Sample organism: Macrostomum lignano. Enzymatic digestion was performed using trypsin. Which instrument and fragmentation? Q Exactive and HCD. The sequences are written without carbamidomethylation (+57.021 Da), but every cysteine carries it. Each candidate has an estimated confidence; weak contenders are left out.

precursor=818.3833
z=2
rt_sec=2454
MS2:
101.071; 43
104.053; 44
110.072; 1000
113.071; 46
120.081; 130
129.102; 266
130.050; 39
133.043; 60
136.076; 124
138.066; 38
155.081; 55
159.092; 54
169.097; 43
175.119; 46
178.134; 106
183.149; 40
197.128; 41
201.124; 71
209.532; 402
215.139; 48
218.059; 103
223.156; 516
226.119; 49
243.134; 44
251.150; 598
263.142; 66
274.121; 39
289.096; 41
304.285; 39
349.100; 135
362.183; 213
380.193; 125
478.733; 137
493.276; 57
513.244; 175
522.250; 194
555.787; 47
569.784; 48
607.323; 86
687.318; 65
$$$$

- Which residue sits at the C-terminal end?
  Leucine or isoleucine, L/I.

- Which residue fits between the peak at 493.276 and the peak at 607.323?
  They sit 114.047 apart, and that matches asparagine (N) (residue mass 114.043).

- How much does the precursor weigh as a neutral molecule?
  Take the m/z, subtract 1.00728, multiply what remains by 2, and you get 1634.752 Da.

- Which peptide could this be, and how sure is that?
  HLEINPDHSICGML, confident, 99%

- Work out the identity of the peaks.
  104.053 immonium M, 110.072 immonium H, 133.043 immonium C(cam), 201.124 SI internal, 215.139 LE-CO internal, 218.059 CG internal, 223.156 a2, 243.134 LE internal, 251.150 b2, 263.142 y2, 274.121 IC internal, 349.100 CGM internal, 362.183 b3-H2O, 380.193 b3, 478.733 b8²⁺, 493.276 b4, 513.244 b9-H2O²⁺, 522.250 b9²⁺, 569.784 b10-H2O²⁺, 607.323 b5, 687.318 b12²⁺